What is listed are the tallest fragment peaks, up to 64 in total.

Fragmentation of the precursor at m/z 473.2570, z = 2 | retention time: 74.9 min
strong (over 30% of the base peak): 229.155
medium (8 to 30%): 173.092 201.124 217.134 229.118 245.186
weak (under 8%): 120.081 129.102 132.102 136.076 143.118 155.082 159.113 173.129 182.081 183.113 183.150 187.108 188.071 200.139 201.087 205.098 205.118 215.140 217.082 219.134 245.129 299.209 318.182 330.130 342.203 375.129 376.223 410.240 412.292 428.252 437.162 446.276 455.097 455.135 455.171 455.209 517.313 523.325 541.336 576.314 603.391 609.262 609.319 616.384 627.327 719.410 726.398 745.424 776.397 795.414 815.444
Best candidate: AEEVAKLW
Reliability: good
Runners-up: none close
Error: +2.9 ppm
Cleavages seen: 6 of 7
From protein: ETS domain-containing protein Elk-3 (ELK3, P41970)
Species: Homo sapiens
Precursor neutral mass: 944.499 Da
Fragment annotation: y1 (205.10), y2 (318.18), y3 (446.28), y4 (517.31), y5 (616.38), y6 (745.42), b2 (201.09), b3 (330.13), a2 (173.09)

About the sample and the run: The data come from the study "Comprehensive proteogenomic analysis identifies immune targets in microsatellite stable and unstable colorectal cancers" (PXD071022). The sample analysed here came from Homo sapiens. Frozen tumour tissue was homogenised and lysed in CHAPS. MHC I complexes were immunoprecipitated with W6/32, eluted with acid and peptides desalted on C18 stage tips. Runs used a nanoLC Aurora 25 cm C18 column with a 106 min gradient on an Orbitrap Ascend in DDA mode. Sample conditions: material: primary tumor tissue (large intestine); clinical group: colorectal adenocarcinoma; extract: HLA class I peptides (W6/32 immunoprecipitation). There was no protease digestion in this experiment. Note that the instrument was Orbitrap Ascend.